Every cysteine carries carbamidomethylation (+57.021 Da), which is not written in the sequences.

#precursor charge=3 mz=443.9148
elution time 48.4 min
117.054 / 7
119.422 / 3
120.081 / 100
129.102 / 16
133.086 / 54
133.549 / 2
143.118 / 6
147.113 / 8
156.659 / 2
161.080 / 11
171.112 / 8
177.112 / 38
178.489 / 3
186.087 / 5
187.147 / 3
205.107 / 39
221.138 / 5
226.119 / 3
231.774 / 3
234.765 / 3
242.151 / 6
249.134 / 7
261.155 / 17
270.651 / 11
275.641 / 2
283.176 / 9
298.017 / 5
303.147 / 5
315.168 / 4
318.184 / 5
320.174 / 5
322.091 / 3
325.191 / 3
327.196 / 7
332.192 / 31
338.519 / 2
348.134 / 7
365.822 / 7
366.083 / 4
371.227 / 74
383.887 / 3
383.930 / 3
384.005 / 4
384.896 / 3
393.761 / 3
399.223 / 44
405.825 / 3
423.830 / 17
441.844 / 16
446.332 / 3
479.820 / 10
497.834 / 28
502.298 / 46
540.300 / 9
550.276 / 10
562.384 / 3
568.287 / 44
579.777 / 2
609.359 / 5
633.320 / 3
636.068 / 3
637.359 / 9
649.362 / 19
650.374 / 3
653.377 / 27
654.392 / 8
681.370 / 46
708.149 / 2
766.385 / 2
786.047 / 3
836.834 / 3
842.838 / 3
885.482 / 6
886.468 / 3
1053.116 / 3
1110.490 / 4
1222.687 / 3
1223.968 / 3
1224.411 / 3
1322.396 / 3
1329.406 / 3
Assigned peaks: y1 (147.113) | y2 (261.155) | y3 (332.192) | y5 (502.298) | y6 (649.362) | b2 (320.174) | b4 (568.287) | b5 (681.370) | y1-H2O (129.102) | y3-NH3 (315.168) | b2-NH3 (303.147) | b4-H2O (550.276) | b4-H2O++ (275.641) | a5 (653.377) | internal GIA (242.151) | F immonium (120.081)
Proposed peptides:
1. YRFTLFGIANK (99%)
Theoretical neutral mass: 1328.7241 Da
Matched intensity: 41%
Cleavages seen: 7 of 10
Protein match: Tenascin-X (TNXB, P22105)
Organism: Homo sapiens
Precursor neutral mass: 1328.723 Da

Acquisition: Organism: Homo sapiens. The digestion used trypsin. The data were collected using HCD fragmentation.